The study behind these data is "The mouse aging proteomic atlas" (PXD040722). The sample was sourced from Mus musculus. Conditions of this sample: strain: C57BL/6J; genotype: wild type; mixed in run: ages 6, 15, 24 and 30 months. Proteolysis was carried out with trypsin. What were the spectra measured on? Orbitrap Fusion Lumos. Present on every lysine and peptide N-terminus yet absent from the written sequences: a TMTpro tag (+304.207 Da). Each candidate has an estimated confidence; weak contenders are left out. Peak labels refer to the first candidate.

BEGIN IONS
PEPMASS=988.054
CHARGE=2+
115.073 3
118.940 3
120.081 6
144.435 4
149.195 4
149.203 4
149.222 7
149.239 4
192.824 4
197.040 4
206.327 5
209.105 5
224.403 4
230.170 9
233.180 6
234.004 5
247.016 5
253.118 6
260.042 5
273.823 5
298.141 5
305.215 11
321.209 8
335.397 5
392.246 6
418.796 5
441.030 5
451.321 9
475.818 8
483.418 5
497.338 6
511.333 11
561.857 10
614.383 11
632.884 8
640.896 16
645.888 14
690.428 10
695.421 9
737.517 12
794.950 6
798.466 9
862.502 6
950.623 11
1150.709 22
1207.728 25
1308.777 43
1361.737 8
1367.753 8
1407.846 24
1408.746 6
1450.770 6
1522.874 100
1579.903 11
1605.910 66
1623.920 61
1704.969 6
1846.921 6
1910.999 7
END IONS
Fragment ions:
  120.081 imm(F)
  253.118 y2
  305.215 tag ion
  645.888 b7-H2O(2+)
  695.421 b8-H2O(2+)
  737.517 b1
  950.623 b3
  1150.709 b5
  1207.728 b6
  1308.777 b7
  1407.846 b8
  1522.874 b9
  1605.910 b10-H2O
  1623.920 b10
  1704.969 b11-H2O
Interpretation: KVNAEGTVDTVFS (prob. 99%)
Modifications: only the fixed ones
Calculated monoisotopic mass: 1974.0919 Da
Explained intensity: 59%
Bond coverage: 9 of 12
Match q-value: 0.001
Species: Mus musculus
Precursor neutral mass: 1974.093 Da
Cleavage: one end was not made by the enzyme